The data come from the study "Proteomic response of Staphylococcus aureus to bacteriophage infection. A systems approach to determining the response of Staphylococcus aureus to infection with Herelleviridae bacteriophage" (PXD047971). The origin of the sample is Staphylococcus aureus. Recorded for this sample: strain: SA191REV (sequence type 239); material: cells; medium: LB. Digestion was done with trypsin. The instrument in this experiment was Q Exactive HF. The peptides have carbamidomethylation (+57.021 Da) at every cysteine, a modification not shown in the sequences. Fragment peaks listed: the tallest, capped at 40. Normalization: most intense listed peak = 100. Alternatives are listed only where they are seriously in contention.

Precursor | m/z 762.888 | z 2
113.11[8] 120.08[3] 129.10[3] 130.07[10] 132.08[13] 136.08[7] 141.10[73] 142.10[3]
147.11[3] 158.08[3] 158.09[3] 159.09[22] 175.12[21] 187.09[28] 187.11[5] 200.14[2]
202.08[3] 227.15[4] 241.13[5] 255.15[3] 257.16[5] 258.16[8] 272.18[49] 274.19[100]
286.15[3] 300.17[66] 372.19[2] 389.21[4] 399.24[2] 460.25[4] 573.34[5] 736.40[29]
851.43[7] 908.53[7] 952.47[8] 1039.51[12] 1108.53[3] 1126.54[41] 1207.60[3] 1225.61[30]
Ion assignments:
136.08: imm Y
158.09: y1-NH3
159.09: imm W
175.12: y1
187.11: internal VS
257.16: y2-NH3
258.16: internal WV-CO
272.18: a2
274.19: y2
286.15: internal WV
300.17: b2
372.19: y3-NH3
389.21: y3
399.24: b3
460.25: y4
573.34: y5
736.40: y6
851.43: y7
952.47: y8
1039.51: y9
1108.53: y10-H2O
1126.54: y10
1207.60: y11-H2O
1225.61: y11
Candidate peptides:
  LWVSSTDYLADVR [high, 99%]
Mods: none | Theoretical neutral mass: 1523.7620 Da | Explained intensity: 72% | Bond coverage: 11 of 12 | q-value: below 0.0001